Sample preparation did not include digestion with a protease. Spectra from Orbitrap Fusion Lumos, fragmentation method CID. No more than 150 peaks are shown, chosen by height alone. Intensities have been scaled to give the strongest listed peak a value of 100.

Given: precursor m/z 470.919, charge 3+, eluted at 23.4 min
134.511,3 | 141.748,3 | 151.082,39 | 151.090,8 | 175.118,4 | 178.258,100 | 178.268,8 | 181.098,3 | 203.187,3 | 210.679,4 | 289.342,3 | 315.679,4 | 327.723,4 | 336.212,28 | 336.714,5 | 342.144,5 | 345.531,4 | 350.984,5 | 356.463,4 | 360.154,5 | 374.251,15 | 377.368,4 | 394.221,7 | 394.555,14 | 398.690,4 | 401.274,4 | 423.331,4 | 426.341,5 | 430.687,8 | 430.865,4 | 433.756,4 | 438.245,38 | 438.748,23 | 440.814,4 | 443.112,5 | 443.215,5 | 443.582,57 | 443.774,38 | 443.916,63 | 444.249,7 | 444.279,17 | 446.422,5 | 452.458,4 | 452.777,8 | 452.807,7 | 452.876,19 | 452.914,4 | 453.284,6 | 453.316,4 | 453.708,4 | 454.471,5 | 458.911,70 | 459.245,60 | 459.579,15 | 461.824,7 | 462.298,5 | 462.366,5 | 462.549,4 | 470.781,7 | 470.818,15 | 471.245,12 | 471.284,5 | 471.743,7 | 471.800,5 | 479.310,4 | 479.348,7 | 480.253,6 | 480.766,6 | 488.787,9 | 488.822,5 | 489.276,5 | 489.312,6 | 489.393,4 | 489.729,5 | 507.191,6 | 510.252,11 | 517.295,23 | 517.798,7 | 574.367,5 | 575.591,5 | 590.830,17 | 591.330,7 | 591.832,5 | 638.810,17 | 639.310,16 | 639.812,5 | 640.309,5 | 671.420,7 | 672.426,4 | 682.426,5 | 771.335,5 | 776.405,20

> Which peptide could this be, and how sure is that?
ETFM[Oxidation]SKPSIAKR, high

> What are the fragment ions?
y1	175.12
y6^2	336.21
y6^2+i	336.71
b3-H2O	360.15
y3	374.25
y10^3	394.22
y8^2	443.77
y8^2+i	444.28
b8-H2O^2	453.71
b4-H2O	507.19
b9-H2O^2	510.25
y9^2	517.30
y9^2+i	517.80
y5	574.37
y10^2	590.83
y10^2+i	591.33
y10^2+2i	591.83
y6	671.42
y6+i	672.43